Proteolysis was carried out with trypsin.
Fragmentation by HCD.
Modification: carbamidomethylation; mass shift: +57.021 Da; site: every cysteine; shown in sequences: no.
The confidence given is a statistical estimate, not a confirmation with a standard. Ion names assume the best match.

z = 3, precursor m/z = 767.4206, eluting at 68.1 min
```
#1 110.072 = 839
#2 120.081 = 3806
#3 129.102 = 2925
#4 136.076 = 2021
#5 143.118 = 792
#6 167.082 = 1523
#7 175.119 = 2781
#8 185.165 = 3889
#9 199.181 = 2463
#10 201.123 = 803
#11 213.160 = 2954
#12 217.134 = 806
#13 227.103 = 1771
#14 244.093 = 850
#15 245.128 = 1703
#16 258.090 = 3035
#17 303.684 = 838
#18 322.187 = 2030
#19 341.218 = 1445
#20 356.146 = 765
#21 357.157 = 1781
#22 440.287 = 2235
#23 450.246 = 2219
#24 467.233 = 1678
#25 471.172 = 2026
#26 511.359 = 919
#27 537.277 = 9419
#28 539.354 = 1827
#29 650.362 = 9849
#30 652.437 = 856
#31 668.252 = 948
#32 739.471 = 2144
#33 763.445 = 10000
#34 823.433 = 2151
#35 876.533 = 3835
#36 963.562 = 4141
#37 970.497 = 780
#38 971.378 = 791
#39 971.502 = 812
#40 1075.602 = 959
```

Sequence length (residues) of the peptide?
Residues: 21.

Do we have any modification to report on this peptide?
No, nothing to report.

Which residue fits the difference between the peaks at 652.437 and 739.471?
The match is serine (S): gap 87.034, residue mass 87.032.

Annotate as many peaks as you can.
175.119 = y1 +R | 322.187 = y2 +F | 450.246 = y3 +Q | 537.277 = y4 +S | 650.362 = y5 +L | 763.445 = y6 +L | 876.533 = y7 +L | 963.562 = y8 +S | 213.160 = b2 +LV | 539.354 = b6 | 652.437 = b7 +L | 739.471 = b8 +S | 185.165 = a2 | 511.359 = a6 | 201.123 = internal-LS | 227.103 = internal-PE | 244.093 = internal-DQ | 341.218 = internal-GGLL | 356.146 = internal-PEE | 471.172 = internal-PEED | 120.081 = imm F

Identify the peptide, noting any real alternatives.
LVVGGLLSPEEDQSLLLSQFR (firm, 99%)

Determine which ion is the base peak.
The peak at m/z 763.445 is y6: the last 6 residues (LLSQFR), charge 1+.

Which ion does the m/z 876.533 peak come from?
The peak at m/z 876.533 is the ion y7, which here means the last 7 residues (LLLSQFR), charge 1+.

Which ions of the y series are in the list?
y1, y2, y3, y4, y5, y6, y7 and y8.

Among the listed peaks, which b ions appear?
b2, b6, b7 and b8.